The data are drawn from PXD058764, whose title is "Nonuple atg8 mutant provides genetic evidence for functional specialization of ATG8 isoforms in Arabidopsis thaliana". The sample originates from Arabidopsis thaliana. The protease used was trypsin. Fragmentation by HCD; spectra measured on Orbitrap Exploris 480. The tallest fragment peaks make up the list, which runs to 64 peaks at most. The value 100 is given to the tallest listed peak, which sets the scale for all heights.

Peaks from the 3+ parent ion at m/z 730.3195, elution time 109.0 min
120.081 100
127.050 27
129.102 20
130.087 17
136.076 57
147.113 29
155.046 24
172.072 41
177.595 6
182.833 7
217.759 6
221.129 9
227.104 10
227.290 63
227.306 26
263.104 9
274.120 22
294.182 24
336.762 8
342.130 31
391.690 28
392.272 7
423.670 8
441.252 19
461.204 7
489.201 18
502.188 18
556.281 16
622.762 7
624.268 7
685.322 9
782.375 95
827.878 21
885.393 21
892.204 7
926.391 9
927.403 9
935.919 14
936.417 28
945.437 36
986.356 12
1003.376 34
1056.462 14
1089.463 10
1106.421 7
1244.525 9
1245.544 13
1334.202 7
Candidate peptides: {"GNFTDGPYEIQYPEDFFK and a sodium ion in place of a proton (+21.982 Da), position not fixed by the fragments": 0.90}
Measured neutral mass: 2187.937 Da
Fragment annotation:
- immonium F, 120.08
- y6, 782.38
- immonium Y, 136.08
- b2, 172.07
- y7, 945.44
- b9, 1003.38
- PED internal, 342.13
- y1, 147.11
- y6²⁺, 391.69
- y15²⁺ iso1, 936.42
- y2, 294.18
- b2-NH3, 155.05
- y14²⁺, 885.39
- y13²⁺, 827.88
- y1-H2O, 129.10
- y3, 441.25
- PEDF internal, 489.20
- y1-NH3, 130.09
- y4, 556.28
- y15²⁺, 935.92
- y8-NH3, 1056.46
- b9-NH3, 986.36
- PE internal, 227.10
- DF internal, 263.10
- y5, 685.32
- y15-NH3²⁺, 927.40
- b11, 1244.53
- y3²⁺, 221.13